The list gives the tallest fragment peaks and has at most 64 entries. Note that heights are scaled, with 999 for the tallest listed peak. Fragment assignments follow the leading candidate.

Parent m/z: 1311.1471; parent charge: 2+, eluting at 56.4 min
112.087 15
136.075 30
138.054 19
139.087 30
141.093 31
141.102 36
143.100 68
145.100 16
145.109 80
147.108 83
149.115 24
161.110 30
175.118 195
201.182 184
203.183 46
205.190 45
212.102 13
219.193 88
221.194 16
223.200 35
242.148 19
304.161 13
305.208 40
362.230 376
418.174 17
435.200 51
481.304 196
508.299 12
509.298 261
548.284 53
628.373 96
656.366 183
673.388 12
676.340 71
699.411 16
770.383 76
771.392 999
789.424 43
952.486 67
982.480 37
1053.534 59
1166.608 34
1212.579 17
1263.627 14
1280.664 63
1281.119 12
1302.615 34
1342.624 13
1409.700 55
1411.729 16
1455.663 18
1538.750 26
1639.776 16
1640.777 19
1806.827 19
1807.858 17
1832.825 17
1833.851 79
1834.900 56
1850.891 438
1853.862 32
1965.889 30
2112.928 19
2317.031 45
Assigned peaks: 112.087 [imm. R-NH3], 136.075 [imm. Y], 175.118 [y1], 212.102 [internal PN], 242.148 [internal LQ], 304.161 [y2], 362.230 [b1], 418.174 [y3-NH3], 435.200 [y3], 481.304 [a2], 509.298 [b2], 548.284 [y4], 628.373 [a3], 656.366 [b3], 676.340 [y5], 771.392 [b4], 789.424 [y6], 952.486 [y7], 982.480 [b6], 1053.534 [y8], 1166.608 [y9], 1212.579 [b8], 1263.627 [y10-NH3], 1280.664 [y10], 1302.615 [parent-NH3++], 1409.700 [y11], 1455.663 [b10], 1538.750 [y12], 1639.776 [y13], 1640.777 [y13 13C], 1832.825 [b13], 1833.851 [y15-NH3], 1850.891 [y15], 1965.889 [y16]
Candidate: [iTRAQ8plex]-GFFDPNTEENLTYLQLMER
Confidence: firm, 99%
Calculated mass: 2620.2786 Da | Error: +0.4 ppm | Intensity explained: 75% | Bond coverage: 17 of 18 | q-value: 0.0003 | Order taken from the database: P5-N6

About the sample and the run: Protein cleavage by trypsin. The instrument used was Q Exactive.